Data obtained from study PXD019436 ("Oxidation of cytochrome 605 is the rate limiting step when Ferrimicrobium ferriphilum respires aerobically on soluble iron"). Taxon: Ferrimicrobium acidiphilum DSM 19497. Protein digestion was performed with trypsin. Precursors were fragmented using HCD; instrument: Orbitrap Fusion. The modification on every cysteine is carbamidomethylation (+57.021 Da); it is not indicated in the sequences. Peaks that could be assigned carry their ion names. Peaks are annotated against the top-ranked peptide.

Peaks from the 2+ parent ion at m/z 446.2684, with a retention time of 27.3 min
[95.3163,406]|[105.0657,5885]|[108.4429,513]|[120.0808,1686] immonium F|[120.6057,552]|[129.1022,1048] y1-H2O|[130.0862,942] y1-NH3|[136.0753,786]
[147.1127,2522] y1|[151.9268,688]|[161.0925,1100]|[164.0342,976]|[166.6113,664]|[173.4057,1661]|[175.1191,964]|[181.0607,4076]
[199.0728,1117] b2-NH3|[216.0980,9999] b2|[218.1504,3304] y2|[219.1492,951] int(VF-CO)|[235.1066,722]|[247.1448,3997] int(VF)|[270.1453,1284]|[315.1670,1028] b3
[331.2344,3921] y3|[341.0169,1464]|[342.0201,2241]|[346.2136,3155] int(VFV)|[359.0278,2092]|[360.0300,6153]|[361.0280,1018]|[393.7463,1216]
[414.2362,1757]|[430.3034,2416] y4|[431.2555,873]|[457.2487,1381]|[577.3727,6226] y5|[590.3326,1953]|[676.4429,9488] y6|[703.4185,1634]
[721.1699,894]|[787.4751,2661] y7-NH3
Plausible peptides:
  SQVFVLAK: high
Elemental formula: C42H70N10O11; Calculated mass: 890.5226 Da; Explained intensity: 56%; Cleavages seen: 6 of 7; Source protein: Putative NADP-dependent oxidoreductase YfmJ (yfmJ, A0A0D8FYT8); Position in protein: 2-9; Species: Ferrimicrobium acidiphilum; Order taken from the database: S1-Q2